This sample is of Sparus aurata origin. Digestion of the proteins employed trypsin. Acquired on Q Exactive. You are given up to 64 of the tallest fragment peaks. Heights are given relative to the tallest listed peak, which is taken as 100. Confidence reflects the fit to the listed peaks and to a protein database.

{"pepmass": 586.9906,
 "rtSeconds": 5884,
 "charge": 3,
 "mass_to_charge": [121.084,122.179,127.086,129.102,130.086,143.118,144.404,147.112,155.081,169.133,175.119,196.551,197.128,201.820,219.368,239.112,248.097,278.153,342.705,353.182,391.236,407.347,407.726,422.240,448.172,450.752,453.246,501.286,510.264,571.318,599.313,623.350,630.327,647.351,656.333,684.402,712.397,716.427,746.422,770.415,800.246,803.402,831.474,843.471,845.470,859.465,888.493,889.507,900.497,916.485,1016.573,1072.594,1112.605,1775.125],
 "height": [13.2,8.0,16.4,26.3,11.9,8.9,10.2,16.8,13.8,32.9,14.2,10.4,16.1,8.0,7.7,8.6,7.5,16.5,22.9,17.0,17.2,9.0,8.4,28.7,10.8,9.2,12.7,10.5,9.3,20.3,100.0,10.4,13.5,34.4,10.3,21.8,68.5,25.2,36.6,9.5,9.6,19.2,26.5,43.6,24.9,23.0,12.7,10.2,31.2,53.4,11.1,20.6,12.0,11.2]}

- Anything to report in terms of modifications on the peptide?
  No, none.

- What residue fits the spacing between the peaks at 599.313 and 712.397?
  That is a gap of 113.084, so it matches leucine or isoleucine (L/I) (residue mass 113.084).

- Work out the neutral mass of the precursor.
  With 1.00728 as the proton mass, (m/z − 1.00728) × 3 = 1757.950 Da.

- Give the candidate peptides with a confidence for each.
  1. IAREEIFGPVQQIMK - 0.99

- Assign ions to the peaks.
  147.112 (y1 +K) | 278.153 (y2 +M) | 391.236 (y3 +I) | 647.351 (y5 +QQ) | 746.422 (y6 +V) | 843.471 (y7 +P) | 422.240 (y7^2) | 900.497 (y8 +G) | 450.752 (y8^2) | 599.313 (b5) | 712.397 (b6 +I) | 859.465 (b7 +F) | 916.485 (b8 +G) | 1112.605 (b10 +PV) | 129.102 (y1-18) | 130.086 (y1-17) | 501.286 (y4-18) | 630.327 (y5-17) | 453.246 (b4-17) | 571.318 (a5) | 684.402 (a6) | 831.474 (a7) | 888.493 (a8) | 127.086 (int(GP-28)) | 155.081 (int(GP)) | 169.133 (int(PV-28)) | 197.128 (int(PV))

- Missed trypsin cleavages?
  1 found, after R3.

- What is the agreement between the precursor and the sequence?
  m/z calculated: 586.9906. Resulting error: +0.1 ppm.

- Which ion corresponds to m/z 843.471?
  Assignment for m/z 843.471: y7, i.e. the last 7 residues (PVQQIMK), charge 1+.